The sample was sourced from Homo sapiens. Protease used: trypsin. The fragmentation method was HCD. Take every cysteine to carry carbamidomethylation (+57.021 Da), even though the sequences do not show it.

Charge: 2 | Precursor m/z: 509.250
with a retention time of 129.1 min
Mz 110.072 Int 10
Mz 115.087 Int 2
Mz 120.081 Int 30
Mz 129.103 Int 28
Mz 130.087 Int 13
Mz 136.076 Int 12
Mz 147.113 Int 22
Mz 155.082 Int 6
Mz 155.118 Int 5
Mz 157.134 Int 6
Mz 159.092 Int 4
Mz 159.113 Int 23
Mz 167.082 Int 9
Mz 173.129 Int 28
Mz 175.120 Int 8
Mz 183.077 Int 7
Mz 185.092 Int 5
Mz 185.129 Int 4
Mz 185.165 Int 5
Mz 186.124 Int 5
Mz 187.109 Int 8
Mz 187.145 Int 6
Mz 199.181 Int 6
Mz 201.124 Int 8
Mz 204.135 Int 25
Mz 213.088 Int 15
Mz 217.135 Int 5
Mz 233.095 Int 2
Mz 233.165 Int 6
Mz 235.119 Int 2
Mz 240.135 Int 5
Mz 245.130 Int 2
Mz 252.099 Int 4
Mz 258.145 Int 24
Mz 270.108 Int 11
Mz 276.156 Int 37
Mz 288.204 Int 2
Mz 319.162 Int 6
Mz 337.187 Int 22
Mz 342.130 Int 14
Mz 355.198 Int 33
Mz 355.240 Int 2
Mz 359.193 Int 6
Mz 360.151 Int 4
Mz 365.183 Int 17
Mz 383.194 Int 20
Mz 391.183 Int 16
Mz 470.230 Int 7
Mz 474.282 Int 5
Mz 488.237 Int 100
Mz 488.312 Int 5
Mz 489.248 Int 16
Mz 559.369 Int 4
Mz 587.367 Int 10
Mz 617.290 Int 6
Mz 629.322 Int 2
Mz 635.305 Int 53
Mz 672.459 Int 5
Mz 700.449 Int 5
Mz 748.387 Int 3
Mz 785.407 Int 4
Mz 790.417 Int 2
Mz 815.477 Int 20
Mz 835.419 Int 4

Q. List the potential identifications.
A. (pyro)-QASLFPDEK
Confidence: 0.99

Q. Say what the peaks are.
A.
147.113	y1
276.156	y2
391.183	y3
488.237	y4
635.305	y5
748.387	y6
835.419	y7
183.077	b2
270.108	b3
383.194	b4
129.103	y1-H2O
130.087	y1-NH3
258.145	y2-H2O
470.230	y4-H2O
617.290	y5-H2O
252.099	b3-H2O
365.183	b4-H2O
155.082	a2
355.198	a4
173.129	SL-CO internal
185.092	PD-CO internal
201.124	SL internal
213.088	PD internal
217.135	FP-CO internal
245.130	FP internal
342.130	PDE internal
120.081	imm F

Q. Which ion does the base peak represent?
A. mz=488.237; ion=y4; description=the last 4 residues (PDEK), charge 1+

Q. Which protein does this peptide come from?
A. Exosome complex component 10 (EXOSC10, Q01780), residues 634 to 642.